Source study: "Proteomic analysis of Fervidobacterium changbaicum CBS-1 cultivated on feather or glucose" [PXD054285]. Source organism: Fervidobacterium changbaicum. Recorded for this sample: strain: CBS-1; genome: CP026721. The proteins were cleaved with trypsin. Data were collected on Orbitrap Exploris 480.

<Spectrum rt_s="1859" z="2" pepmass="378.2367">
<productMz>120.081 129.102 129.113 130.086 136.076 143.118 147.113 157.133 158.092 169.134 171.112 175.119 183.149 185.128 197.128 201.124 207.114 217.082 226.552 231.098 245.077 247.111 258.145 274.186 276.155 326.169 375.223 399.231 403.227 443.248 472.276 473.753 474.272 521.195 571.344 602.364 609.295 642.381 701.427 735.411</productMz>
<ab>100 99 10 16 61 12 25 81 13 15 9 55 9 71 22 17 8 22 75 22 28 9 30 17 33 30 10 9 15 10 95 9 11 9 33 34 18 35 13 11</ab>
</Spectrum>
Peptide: IAVPVEK (0.99)
Formula: C35H62N8O10
Mass error: -0.1 ppm
Matched intensity: 46%
Neutral mass: 754.459 Da
Termini: one end was not made by the enzyme
Residues whose order the peaks leave open: none
Annotation:
| m/z | ion |
|---|---|
| 147.11 | y1 +K |
| 276.16 | y2 +E |
| 375.22 | y3 +V |
| 472.28 | y4 +P |
| 571.34 | y5 +V |
| 642.38 | y6 +A |
| 185.13 | b2 +IA |
| 129.10 | y1-H2O |
| 130.09 | y1-NH3 |
| 258.15 | y2-H2O |
| 157.13 | a2 |
| 326.17 | int PVE |